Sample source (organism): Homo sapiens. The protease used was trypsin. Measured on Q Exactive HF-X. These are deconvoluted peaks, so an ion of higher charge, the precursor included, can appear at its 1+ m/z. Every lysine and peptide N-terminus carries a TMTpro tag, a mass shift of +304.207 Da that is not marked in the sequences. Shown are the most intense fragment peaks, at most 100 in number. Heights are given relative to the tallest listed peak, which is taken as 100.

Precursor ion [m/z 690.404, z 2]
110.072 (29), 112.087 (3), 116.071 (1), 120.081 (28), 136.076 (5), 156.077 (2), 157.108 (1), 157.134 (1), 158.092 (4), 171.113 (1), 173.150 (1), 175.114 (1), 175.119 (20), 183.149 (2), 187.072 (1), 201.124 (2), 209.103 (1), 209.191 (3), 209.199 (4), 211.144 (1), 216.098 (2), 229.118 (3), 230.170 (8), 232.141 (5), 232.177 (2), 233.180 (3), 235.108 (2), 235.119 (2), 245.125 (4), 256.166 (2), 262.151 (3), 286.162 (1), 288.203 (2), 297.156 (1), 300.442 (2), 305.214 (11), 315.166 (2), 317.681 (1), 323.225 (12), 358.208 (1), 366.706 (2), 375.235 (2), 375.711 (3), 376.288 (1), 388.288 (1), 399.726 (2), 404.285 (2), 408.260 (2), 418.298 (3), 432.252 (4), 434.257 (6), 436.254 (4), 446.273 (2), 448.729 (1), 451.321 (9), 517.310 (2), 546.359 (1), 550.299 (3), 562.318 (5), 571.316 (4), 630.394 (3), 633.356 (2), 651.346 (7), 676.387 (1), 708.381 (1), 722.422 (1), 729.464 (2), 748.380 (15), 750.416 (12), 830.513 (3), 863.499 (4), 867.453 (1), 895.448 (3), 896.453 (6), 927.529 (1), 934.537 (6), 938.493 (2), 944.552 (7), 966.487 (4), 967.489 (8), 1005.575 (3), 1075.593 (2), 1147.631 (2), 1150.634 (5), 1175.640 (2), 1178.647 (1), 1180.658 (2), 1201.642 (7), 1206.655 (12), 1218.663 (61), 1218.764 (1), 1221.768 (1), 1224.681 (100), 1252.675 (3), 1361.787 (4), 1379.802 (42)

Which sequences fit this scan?
MNTVIAALSR (0.99)

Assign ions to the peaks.
112.09 → immonium R-NH3
157.11 → y1-H2O
158.09 → y1-NH3
175.12 → y1
245.13 → y2-NH3
262.15 → y2
305.21 → tag ion
358.21 → y3-NH3
375.24 → y3
408.26 → a1
436.25 → b1
446.27 → y4
517.31 → y5
550.30 → b2
630.39 → y6
651.35 → b3
722.42 → a4
729.46 → y7
750.42 → b4
830.51 → y8
863.50 → b5
927.53 → y9-NH3
934.54 → b6
944.55 → y9
1005.58 → b7
1379.80 → prec

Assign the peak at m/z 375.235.
Ion: y3. m/z: 375.235. Corresponds to the last 3 residues (LSR), charge 1+.

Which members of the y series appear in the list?
y1, y2, y3, y4, y5, y6, y7, y8 and y9.

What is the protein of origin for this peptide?
Corticosteroid-binding globulin (SERPINA6, P08185), residues 273 to 282.